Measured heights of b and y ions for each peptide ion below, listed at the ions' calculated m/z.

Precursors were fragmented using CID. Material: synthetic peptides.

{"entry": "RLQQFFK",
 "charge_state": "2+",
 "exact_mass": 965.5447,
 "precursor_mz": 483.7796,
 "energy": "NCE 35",
 "mz": [147.113, 263.658, 270.192, 294.181, 337.193, 398.251, 441.250, 526.310, 569.308, 673.378, 697.367, 810.451, 820.446],
 "rel": [10, 3, 3, 27, 4, 15, 11, 53, 4, 100, 2, 4, 92],
 "label": ["y1", "b4(2+)", "b2", "y2", "b5(2+)", "b3", "y3", "b4", "y4", "b5", "y5", "y6", "b6"]}

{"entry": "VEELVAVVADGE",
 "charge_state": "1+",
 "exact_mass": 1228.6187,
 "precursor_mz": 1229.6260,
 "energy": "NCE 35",
 "mz": [471.245, 490.214, 570.313, 589.283, 641.350, 660.320, 740.419, 759.388, 839.487, 872.472, 910.524, 1001.515, 1025.551, 1082.573],
 "rel": [4, 2, 5, 4, 30, 6, 100, 2, 90, 3, 58, 3, 36, 61],
 "label": ["b4", "y5", "b5", "y6", "b6", "y7", "b7", "y8", "b8", "y9", "b9", "y10", "b10", "b11"]}

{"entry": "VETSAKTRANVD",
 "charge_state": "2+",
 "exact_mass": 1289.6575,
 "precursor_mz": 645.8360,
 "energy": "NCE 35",
 "mz": [229.118, 308.669, 330.166, 359.193, 402.222, 418.193, 437.243, 472.762, 481.257, 488.235, 529.783, 531.781, 574.294, 579.317, 596.302, 616.330, 675.342, 717.378, 803.437, 873.479, 874.474, 944.516, 961.506, 1062.554],
 "rel": [10, 1, 6, 2, 2, 2, 3, 4, 15, 4, 23, 100, 19, 59, 36, 4, 34, 8, 27, 7, 21, 9, 12, 13],
 "label": ["b2", "b6(2+)", "b3", "b7(2+)", "y7(2+)", "y4", "b8(2+)", "b9(2+)", "y9(2+)", "b5", "b10(2+)", "y10(2+)", "y5", "b11(2+)", "y11(2+)", "b6", "y6", "b7", "y7", "b8", "y8", "b9", "y9", "y10"]}

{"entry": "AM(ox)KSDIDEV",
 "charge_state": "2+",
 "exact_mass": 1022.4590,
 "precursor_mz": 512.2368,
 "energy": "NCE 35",
 "mz": [219.080, 247.129, 347.175, 362.156, 389.176, 403.201, 434.207, 453.697, 475.240, 476.718, 549.234, 590.267, 662.318, 677.299, 777.345, 805.394, 906.387],
 "rel": [6, 5, 4, 12, 14, 2, 4, 100, 16, 4, 6, 2, 33, 5, 27, 19, 26],
 "label": ["b2", "y2", "b3", "y3", "b7(2+)", "y7(2+)", "b4", "b8(2+)", "y4", "y8(2+)", "b5", "y5", "b6", "y6", "b7", "y7", "b8"]}